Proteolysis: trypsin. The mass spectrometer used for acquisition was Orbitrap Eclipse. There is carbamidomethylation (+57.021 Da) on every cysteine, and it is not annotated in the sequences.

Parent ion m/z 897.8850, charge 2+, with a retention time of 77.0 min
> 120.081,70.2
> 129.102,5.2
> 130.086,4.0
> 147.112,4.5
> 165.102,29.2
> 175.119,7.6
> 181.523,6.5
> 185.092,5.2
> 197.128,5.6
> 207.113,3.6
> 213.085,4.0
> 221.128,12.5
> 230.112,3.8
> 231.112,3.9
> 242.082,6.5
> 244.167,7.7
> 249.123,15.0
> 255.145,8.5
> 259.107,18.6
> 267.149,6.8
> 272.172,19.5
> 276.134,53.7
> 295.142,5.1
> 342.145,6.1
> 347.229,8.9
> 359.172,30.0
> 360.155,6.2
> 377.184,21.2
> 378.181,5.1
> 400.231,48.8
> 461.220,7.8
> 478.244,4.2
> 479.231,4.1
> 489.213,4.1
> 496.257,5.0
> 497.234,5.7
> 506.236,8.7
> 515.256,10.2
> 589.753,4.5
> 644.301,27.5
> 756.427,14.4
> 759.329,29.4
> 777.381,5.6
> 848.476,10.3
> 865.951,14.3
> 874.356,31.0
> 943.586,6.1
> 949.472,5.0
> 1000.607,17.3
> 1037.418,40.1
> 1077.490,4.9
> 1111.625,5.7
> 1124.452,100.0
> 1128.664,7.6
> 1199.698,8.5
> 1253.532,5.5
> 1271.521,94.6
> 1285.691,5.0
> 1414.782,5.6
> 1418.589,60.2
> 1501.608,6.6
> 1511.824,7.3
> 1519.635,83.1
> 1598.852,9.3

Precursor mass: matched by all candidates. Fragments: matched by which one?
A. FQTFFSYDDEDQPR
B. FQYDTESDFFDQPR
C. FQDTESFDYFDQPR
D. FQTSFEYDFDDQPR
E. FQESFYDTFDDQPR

A fits best.

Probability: 0.99
Explained peaks:
175.119 y(1) +R
272.172 y(2) +P
400.231 y(3) +Q
515.256 y(4) +D
644.301 y(5) +E
759.329 y(6) +D
874.356 y(7) +D
1037.418 y(8) +Y
1124.452 y(9) +S
1271.521 y(10) +F
1418.589 y(11) +F
1519.635 y(12) +T
276.134 b(2) +FQ
377.184 b(3) +T
255.145 y(2)-NH3
259.107 b(2)-NH3
359.172 b(3)-H2O
360.155 b(3)-NH3
506.236 b(4)-H2O
221.128 internal-TF-CO
230.112 internal-QT
231.112 internal-TF-H2O
249.123 internal-TF
267.149 internal-FF-CO
295.142 internal-FF
120.081 immonium F